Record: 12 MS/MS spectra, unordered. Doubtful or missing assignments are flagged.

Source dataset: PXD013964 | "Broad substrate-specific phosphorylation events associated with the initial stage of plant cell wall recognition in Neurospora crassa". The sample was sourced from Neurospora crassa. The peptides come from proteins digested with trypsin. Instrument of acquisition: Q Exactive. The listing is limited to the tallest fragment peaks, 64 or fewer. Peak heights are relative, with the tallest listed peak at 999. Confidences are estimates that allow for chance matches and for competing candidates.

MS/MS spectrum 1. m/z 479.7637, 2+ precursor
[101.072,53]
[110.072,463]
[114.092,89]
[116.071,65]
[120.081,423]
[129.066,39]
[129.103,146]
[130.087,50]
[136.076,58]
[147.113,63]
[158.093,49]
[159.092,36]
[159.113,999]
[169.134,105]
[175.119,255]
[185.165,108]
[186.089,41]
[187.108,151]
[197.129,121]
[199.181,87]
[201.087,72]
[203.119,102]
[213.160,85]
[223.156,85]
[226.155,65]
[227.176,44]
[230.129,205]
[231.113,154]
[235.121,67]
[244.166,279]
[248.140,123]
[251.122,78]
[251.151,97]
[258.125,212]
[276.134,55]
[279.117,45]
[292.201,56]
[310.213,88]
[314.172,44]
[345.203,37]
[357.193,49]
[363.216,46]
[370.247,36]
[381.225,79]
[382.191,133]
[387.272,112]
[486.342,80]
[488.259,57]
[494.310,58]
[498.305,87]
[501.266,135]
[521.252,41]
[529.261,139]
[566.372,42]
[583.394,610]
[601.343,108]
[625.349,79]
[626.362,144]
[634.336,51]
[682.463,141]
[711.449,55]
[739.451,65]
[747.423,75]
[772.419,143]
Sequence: SVFMLHPK
Certainty: 95%
Other contenders: none
Modifications: none
Formula: C45H71N11O10S
Bonds covered: 6 of 7
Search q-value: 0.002
Source protein: Threonine synthase (NCU03425, Q1K5C3)
Taxon: Neurospora crassa
What each peak is:
a2: 159.113
imm. H: 110.072
imm. F: 120.081
y2: 244.166
b2: 187.108
y1-H2O: 129.103
y6: 772.419
internal FMLH: 529.261
internal MLH: 382.191
y5: 625.349
y3: 381.225
y2-H2O: 226.155
y1: 147.113
y4: 494.310
y1-NH3: 130.087
y3-H2O: 363.216

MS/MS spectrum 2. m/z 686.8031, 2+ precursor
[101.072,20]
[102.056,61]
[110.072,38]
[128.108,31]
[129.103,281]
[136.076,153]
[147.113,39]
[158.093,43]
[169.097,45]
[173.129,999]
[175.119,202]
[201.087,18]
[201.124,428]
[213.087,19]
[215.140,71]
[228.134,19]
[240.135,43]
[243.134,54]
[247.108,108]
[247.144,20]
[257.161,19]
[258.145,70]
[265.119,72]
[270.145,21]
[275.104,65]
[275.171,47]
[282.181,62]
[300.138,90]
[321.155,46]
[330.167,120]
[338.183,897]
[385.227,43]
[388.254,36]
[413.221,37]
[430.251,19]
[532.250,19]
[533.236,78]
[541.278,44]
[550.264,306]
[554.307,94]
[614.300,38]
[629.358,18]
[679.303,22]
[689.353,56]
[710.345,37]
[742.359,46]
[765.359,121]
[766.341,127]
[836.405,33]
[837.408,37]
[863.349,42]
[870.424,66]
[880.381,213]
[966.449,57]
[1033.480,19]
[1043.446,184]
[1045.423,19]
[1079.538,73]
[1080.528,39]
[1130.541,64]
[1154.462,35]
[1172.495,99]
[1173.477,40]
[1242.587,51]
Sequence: SLEYNSQ(+0.98)PDYR
Certainty: 95%
Other contenders: none
Modifications: deamidation on Q7
Formula: C59H85N15O23
Bonds covered: 8 of 10
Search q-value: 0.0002
Source protein: Ketol-acid reductoisomerase, mitochondrial (ilv-2, P38674)
Taxon: Neurospora crassa
What each peak is:
a2: 173.129
y2: 338.183
b2: 201.124
y4: 550.264
y7: 880.381
y1: 175.119
y8: 1043.446
imm. Y: 136.076
y6: 766.341
b3: 330.167
y9: 1172.495
y4-NH3: 533.236
internal LE-CO: 215.140
imm. E: 102.056
internal LE: 243.134
y2-NH3: 321.155
y1-NH3: 158.093
y7-NH3: 863.349
y5: 679.303
y4-H2O: 532.250
internal PD: 213.087

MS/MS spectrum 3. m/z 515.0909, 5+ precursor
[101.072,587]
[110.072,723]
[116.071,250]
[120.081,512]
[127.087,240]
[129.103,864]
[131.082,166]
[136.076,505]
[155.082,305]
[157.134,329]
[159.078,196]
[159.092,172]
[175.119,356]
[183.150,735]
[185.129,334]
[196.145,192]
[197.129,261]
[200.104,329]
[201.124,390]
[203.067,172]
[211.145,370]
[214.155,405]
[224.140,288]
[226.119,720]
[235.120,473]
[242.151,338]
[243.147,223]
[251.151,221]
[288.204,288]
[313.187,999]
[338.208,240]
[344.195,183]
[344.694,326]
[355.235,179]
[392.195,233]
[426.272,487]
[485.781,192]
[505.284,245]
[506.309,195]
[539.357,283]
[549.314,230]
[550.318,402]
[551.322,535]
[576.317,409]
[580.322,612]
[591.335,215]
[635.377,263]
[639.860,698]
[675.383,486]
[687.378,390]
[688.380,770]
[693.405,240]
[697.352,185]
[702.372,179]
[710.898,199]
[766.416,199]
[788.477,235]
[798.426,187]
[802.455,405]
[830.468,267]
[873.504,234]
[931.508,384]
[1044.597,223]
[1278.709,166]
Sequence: LAQLLPLASDQAAPHLTHIGYGRK at M+1
Certainty: 98%
Other contenders: none
Modifications: none
Formula: C116H188N34O32
Bonds covered: 13 of 23
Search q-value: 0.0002
Source protein: Phosphoribosylformylglycinamidine synthase (NCU08685, Q7S8V0)
Taxon: Neurospora crassa
What each peak is:
b3: 313.187
y1-H2O: 129.103
imm. H: 110.072
y11²⁺: 639.860
y5: 580.322
imm. Q: 101.072
imm. Y: 136.076
b4: 426.272
y12²⁺: 675.383
y8: 931.508
b2: 185.129
a2: 157.134
b5: 539.357
y7: 830.468
y6: 693.405
y9: 1044.597
y10²⁺: 591.335
y14-NH3²⁺: 766.416
y13²⁺: 710.898
internal QLL: 355.235
y11: 1278.709

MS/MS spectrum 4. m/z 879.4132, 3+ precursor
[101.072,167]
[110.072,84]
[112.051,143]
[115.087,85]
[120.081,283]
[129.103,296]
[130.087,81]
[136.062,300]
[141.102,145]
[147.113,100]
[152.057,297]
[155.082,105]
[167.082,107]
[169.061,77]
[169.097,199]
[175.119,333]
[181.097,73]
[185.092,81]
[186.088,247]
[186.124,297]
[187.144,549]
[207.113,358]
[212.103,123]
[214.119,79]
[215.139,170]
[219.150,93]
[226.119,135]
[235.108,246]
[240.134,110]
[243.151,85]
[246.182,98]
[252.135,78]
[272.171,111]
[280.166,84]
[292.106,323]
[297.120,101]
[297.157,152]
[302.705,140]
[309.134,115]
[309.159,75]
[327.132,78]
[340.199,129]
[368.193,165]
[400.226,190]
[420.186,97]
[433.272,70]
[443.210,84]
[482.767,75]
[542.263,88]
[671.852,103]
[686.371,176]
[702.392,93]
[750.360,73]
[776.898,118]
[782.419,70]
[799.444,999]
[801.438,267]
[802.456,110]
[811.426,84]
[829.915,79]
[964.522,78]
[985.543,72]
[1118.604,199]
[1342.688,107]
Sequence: unidentified

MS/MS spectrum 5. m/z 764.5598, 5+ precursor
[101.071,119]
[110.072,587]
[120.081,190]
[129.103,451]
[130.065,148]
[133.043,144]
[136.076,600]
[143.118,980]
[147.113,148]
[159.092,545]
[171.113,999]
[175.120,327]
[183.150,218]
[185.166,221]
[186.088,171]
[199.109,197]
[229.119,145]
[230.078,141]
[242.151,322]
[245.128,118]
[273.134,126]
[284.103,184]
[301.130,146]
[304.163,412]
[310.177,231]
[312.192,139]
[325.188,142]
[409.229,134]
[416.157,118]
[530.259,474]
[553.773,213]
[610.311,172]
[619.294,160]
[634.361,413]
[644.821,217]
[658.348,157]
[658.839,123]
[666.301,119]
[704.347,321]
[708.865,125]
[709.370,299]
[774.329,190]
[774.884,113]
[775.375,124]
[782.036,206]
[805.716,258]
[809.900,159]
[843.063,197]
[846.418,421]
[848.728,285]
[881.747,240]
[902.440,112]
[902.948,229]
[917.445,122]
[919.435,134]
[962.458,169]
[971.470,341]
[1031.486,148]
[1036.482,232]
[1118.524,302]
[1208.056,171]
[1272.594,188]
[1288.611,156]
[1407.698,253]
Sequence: AVANWNDYGALVEAC(+57.02)IEHGEAMKGISNAGMKPEER at M+1
Certainty: 70%
Other contenders: AVANWN(+0.98)DYGALVEAC(+57.02)IEHGEAMKGISNAGMKPEER 15%; AVAN(+0.98)WNDYGALVEAC(+57.02)IEHGEAMKGISNAGMKPEER 15%
Source protein: Probable pyridoxal 5'-phosphate synthase subunit pdx-1 (pdx-1, Q9C1K6)
Taxon: Neurospora crassa
What each peak is for the leading candidate:
b2: 171.113
a2: 143.118
imm. Y: 136.076
imm. H: 110.072
imm. W: 159.092
y4: 530.259
y7: 846.418
y2: 304.163
y18²⁺: 971.470
y1: 175.120
b3: 242.151
y10: 1118.524
y13²⁺+i: 709.370
y23³⁺: 848.728
y22³⁺: 805.716
y24³⁺: 881.747
y17²⁺: 902.948
y12²⁺: 644.821
y21³⁺: 782.036
y23²⁺: 1272.594
y22²⁺: 1208.056
internal AN: 186.088
y18-H2O²⁺: 962.458
y15²⁺: 809.900
y5: 658.348
y12: 1288.611
y9: 1031.486
internal NW: 301.130
internal VE: 229.119
imm. C(cam): 133.043
internal ND: 230.078
y25³⁺: 919.435
internal NW-CO: 273.134
y13²⁺: 708.865
y8: 917.445
internal WND: 416.157

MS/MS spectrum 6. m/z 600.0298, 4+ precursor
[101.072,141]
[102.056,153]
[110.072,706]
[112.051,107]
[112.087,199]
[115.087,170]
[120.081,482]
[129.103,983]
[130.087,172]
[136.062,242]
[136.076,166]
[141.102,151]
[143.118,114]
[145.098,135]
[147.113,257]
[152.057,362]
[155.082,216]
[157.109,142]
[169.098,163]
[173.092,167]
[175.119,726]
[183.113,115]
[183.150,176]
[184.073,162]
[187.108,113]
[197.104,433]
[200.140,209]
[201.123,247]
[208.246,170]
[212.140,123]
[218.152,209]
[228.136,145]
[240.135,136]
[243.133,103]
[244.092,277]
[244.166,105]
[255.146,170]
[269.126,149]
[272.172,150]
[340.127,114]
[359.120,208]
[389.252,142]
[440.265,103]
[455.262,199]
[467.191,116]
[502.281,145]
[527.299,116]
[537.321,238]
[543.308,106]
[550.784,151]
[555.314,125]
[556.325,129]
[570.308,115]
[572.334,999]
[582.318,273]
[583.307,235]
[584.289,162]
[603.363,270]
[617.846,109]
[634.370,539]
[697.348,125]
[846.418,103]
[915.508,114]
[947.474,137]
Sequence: KTTSDS(+79.97)LTAEDDHLKQQAEAK at M+1
Certainty: 15%
Other contenders: KTTSDSLT(+79.97)AEDDHLKQQAEAK at M+1 10%; KTTS(+79.97)DSLTAEDDHLKQQAEAK at M+1 5%; KT(+79.97)TSDSLTAEDDHLKQQAEAK at M+1 5%; something unlisted 65%
What each peak is for the leading candidate:
y1-H2O: 129.103
imm. H: 110.072
y1: 147.113
y2-NH3: 201.123
y2-H2O: 200.140
y2: 218.152
y1-NH3: 130.087
imm. E: 102.056
imm. Q: 101.072
y12-H2O²⁺: 697.348
b2-H2O: 212.140
y8: 915.508

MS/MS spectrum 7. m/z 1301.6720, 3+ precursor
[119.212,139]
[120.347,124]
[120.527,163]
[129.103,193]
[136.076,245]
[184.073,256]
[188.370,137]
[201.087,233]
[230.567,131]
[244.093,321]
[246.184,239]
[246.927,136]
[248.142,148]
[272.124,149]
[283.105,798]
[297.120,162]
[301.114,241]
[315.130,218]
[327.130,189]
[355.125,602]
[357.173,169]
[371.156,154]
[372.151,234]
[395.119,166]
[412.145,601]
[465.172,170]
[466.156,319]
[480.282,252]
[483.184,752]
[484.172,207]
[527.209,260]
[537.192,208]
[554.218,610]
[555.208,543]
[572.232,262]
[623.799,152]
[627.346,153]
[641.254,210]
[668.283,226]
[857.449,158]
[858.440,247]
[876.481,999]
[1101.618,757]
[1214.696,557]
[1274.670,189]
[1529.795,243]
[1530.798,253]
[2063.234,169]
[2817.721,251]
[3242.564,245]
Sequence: EGNEAALSAETVALNASAVYLLN(+0.98)AGEEIPKPLADAYVK
Certainty: 65%
Other contenders: EGNEAALSAETVALN(+0.98)ASAVYLLNAGEEIPKPLADAYVK 10%; EGNEAALSAETVALNASAVYLLNAGEEIPKPLADAYVK at M+1 10%
Source protein: eIF-2-alpha kinase activator GCN1 (NCU05803, Q7S5P0)
Taxon: Neurospora crassa
What each peak is for the leading candidate:
y8: 876.481
b3-H2O: 283.105
y10: 1101.618
b5-H2O: 483.184
b6-H2O: 554.218
b4-H2O: 412.145
y11: 1214.696
b6-NH3: 555.208
internal NE: 244.093
b6: 572.232
y29²⁺: 1530.798
y4: 480.282
y16²⁺: 858.440
imm. Y: 136.076
y14: 1529.795
b3: 301.114
y2: 246.184
internal GNEA: 372.151
internal EA: 201.087
b7-NH3: 668.283
internal NEA: 315.130
b5-NH3: 484.172
y1-H2O: 129.103
internal LN(+0.98)AG: 357.173
internal NEA-H2O: 297.120
internal EAA: 272.124

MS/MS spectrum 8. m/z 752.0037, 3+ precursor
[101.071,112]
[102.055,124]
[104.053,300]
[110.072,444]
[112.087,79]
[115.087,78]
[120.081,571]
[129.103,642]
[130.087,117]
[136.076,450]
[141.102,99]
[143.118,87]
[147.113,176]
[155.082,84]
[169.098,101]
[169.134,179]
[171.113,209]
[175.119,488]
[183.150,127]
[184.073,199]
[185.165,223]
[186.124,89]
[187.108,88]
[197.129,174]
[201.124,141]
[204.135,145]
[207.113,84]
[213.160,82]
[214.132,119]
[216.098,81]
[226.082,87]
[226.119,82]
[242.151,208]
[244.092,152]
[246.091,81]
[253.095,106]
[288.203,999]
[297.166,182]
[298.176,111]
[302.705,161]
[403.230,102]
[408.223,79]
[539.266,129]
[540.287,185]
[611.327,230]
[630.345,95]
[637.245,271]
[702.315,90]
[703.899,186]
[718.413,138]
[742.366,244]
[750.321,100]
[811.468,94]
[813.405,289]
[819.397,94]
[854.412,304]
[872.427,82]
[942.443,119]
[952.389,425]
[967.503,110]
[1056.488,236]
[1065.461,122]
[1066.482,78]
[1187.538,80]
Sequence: RGT(+79.97)AGGGLSDLMNEAMAHDLR at M+2
Certainty: 99%
Other contenders: none
Modifications: phosphorylation on T3
Formula: C87H147N30O34PS2
Bonds covered: 14 of 20
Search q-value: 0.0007
Source protein: TBC domain-containing protein (NCU03330, Q1K4P9)
Taxon: Neurospora crassa
What each peak is:
y2: 288.203
y1: 175.119
imm. H: 110.072
b10: 952.389
b10-H3PO4: 854.412
imm. M: 104.053
y7: 813.405
b7: 637.245
y6: 742.366
y9: 1056.488
y5: 611.327
internal GL: 171.113
y4: 540.287
b3-H3PO4: 297.166
internal NE: 244.092
internal LS: 201.124
b7-H3PO4: 539.266
imm. E: 102.055
b11: 1065.461
b2: 214.132
y8: 942.443
b11-H3PO4: 967.503
internal HD: 253.095
y3: 403.230
b8: 750.321
internal NE-H2O: 226.082
internal GL-CO: 143.118
internal MN: 246.091
internal NE-CO: 216.098
y10: 1187.538
imm. R-NH3: 112.087

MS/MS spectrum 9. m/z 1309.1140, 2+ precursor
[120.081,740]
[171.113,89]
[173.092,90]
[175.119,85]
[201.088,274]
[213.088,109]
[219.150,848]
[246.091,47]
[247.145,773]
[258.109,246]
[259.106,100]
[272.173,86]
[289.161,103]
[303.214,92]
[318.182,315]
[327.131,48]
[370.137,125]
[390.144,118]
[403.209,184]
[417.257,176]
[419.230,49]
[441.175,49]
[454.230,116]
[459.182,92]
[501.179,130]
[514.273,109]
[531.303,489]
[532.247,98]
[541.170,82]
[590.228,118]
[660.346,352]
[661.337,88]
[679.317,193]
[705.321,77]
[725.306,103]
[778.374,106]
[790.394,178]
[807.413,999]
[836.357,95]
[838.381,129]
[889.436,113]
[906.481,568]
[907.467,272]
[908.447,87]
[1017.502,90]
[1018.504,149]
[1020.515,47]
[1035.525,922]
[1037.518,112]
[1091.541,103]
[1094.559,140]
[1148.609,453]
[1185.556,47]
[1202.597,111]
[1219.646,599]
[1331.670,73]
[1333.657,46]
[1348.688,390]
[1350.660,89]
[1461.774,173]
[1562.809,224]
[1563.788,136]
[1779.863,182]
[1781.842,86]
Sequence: FVAEGSNMGC(+57.02)TLEAIEVFENNRK at M+2
Certainty: 99%
Other contenders: none
Modifications: carbamidomethylation on C10
Formula: C111H175N31O38S2
Bonds covered: 16 of 22
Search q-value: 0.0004
Source protein: NADP-specific glutamate dehydrogenase (gdh, P00369)
Taxon: Neurospora crassa
What each peak is:
y6: 807.413
y8: 1035.525
a2: 219.150
b2: 247.145
imm. F: 120.081
y10: 1219.646
y7: 906.481
y4: 531.303
y9: 1148.609
y11: 1348.688
y5: 660.346
b3: 318.182
internal AE: 201.088
internal AEG: 258.109
y13: 1562.809
y15: 1779.863
y6-NH3: 790.394
y3: 417.257
y12: 1461.774
y8-NH3: 1018.504
internal GSNM: 390.144
y4-NH3: 514.273
internal GSN: 259.106
b8: 836.357
y2: 303.214
internal AE-CO: 173.092
internal VA: 171.113
b7: 705.321
y11-NH3: 1331.670
internal NM: 246.091

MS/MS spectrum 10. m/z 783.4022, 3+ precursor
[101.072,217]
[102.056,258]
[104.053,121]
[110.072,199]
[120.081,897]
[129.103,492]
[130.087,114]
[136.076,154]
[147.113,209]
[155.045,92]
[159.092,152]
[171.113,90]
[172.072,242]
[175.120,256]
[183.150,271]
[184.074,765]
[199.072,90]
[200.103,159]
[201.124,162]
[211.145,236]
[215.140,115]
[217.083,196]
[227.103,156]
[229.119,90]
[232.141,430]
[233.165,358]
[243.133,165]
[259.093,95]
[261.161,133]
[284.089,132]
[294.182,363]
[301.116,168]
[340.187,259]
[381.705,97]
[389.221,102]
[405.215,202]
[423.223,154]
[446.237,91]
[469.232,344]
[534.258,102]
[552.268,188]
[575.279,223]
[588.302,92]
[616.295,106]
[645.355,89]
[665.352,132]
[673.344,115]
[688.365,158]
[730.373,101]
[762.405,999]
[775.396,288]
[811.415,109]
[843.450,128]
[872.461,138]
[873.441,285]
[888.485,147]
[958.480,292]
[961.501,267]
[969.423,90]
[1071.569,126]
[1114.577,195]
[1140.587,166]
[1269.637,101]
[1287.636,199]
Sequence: FIQFHGLDLSEVAQPLEEFK at M+1
Certainty: 99%
Other contenders: none
Modifications: none
Formula: C110H163N25O32
Bonds covered: 15 of 19
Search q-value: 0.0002
Source protein: Phosphatidylserine decarboxylase proenzyme 2 (PSD2, Q1K8E2)
Taxon: Neurospora crassa
What each peak is:
y6: 762.405
imm. F: 120.081
y1-H2O: 129.103
y2: 294.182
a2: 233.165
internal PLEE: 469.232
b8: 958.480
y7-NH3: 873.441
internal PL-CO: 183.150
y8: 961.501
internal PLE: 340.187
imm. E: 102.056
internal PL: 211.145
imm. Q: 101.072
y1: 147.113
y3-H2O: 405.215
b11: 1287.636
imm. H: 110.072
internal SE: 217.083
y4: 552.268
b10-H2O: 1140.587
internal LE: 243.133
internal LS: 201.124
internal AQ: 200.103
y3: 423.223
y7-H2O: 872.461
b2: 261.161
y5: 665.352
b7: 843.450
b9: 1071.569
internal LE-CO: 215.140
b5: 673.344
y1-NH3: 130.087
internal PLEEF: 616.295
b3: 389.221
y4-H2O: 534.258
b11-H2O: 1269.637
b6: 730.373
y6²⁺: 381.705
internal EE: 259.093
internal GL: 171.113
internal LD: 229.119
internal SE-H2O: 199.072
a5: 645.355

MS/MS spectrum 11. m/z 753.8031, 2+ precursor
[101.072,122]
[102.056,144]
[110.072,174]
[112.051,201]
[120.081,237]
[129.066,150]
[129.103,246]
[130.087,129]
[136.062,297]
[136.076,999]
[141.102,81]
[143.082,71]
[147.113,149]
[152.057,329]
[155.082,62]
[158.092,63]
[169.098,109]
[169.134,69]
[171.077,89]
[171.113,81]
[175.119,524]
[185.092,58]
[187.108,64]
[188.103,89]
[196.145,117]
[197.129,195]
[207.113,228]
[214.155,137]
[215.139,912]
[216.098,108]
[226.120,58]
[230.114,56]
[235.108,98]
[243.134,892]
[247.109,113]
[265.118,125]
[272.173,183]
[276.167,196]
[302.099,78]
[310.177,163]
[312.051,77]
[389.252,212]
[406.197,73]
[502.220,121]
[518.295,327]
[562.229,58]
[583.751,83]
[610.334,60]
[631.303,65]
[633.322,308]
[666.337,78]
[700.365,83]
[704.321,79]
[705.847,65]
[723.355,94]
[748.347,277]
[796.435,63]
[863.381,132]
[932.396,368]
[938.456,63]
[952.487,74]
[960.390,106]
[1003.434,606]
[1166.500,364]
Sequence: IEYAS(+79.97)DDDELTR
Certainty: 99%
Other contenders: none
Modifications: phosphorylation on S5
Formula: C59H92N15O29P
Bonds covered: 9 of 11
Source protein: Eukaryotic translation initiation factor 5 (NCU00366, Q7RYU2)
Taxon: Neurospora crassa
What each peak is:
imm. Y: 136.076
a2: 215.139
b2: 243.134
y9-H3PO4: 1003.434
y1: 175.119
y8-H3PO4: 932.396
y10-H3PO4: 1166.500
y4: 518.295
y5: 633.322
y6: 748.347
internal YA-CO: 207.113
y3: 389.252
y2: 276.167
imm. E: 102.056
y7: 863.381
y9-H3PO4²⁺: 502.220
internal YA: 235.108
y10-H3PO4²⁺: 583.751
b3: 406.197
y1-NH3: 158.092

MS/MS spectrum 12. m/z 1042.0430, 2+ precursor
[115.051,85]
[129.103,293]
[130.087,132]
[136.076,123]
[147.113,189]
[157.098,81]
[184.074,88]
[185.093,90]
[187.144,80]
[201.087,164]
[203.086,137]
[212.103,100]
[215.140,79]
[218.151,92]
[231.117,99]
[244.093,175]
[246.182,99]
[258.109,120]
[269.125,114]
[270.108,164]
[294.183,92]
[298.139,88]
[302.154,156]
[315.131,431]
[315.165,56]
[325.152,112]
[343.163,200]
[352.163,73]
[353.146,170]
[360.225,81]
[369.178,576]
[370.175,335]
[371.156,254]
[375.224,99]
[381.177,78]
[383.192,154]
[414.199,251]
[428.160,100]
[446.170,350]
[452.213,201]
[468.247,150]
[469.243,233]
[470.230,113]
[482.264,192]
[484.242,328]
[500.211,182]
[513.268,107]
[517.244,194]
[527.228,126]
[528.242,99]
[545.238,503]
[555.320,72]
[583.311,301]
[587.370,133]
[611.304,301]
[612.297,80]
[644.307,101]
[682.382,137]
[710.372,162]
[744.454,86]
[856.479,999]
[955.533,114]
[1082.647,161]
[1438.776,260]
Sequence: GGEAMVVPSGEIVPGDLVEVK at M+1
Certainty: 99%
Other contenders: none
Modifications: none
Formula: C91H152N22O31S
Bonds covered: 11 of 20
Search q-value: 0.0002
Source protein: P-type Na(+) transporter (ena-1, Q1K506)
Taxon: Neurospora crassa
What each peak is:
y8: 856.479
internal VPGD: 369.178
b6: 545.238
b4: 315.131
b5: 446.170
internal PSGEI: 484.242
internal PGDLVE: 611.304
internal PSGEIV: 583.311
y1-H2O: 129.103
y14: 1438.776
internal PSGE: 371.156
a6: 517.244
internal PGDLV: 482.264
y1: 147.113
b3: 244.093
internal PGD: 270.108
internal AMV: 302.154
internal PGDL: 383.192
y5: 587.370
y1-NH3: 130.087
b6-H2O: 527.228
internal GEA: 258.109
b7: 644.307
b5-H2O: 428.160
y3: 375.224
y2: 246.182
b2: 115.051